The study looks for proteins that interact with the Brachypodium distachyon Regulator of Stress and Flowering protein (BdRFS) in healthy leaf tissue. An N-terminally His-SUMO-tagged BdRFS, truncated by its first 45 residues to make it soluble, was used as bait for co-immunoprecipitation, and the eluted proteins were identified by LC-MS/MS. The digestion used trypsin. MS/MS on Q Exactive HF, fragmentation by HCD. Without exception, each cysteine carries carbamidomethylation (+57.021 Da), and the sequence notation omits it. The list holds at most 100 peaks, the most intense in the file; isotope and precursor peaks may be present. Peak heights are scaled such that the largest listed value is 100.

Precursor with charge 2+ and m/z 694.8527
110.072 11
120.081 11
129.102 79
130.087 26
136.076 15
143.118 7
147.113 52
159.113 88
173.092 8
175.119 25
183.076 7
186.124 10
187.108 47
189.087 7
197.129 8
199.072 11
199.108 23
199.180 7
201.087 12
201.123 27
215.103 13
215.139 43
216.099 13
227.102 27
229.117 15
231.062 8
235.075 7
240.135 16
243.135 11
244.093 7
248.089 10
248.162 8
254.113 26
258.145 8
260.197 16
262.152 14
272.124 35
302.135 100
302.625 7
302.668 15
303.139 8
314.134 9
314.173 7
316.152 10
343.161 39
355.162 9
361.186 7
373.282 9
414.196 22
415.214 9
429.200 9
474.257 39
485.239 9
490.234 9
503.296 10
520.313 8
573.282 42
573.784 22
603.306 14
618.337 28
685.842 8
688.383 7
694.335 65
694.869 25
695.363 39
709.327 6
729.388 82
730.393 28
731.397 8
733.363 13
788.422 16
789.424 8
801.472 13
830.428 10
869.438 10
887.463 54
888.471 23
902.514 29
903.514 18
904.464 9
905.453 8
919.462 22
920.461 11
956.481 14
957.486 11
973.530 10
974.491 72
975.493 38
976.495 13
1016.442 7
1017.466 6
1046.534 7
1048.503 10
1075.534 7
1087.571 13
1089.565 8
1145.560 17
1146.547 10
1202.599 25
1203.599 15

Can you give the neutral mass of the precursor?
1387.691 Da, where the mass equals 2 times (m/z − 1.00728).

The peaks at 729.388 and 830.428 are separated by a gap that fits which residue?
A difference of 101.040 is observed; it matches threonine (T), residue mass 101.048.

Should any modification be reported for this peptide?
Modifications to report: none.

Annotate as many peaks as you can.
y1 +R at 175.119, y2 +S at 262.152, y4 +QI at 503.296, y6 +PE at 729.388, y7 +T at 830.428, y8 +G at 887.463, y9 +S at 974.491, y10 +L at 1087.571, y11 +D at 1202.599, b2 +SV at 187.108, b3 +D at 302.135, b4 +L at 415.214, y8-H2O at 869.438, y9-H2O at 956.481, a2 at 159.113, prec-H2O²⁺ at 685.842, LSG-H2O internal at 240.135, LSG internal at 258.145, DLS internal at 316.152, SGTP internal at 343.161, PEQ internal at 355.162, b3+i at 303.139, y6+i at 730.393, y6+2i at 731.397, y8+i at 888.471, y9-H2O+i at 957.486, y9+i at 975.493, y9+2i at 976.495, y11+i at 1203.599

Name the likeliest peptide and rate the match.
SVDLSGTPEQISR (near certain, 99%)

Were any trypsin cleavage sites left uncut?
Zero.

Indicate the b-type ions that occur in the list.
b2, b3 and b4.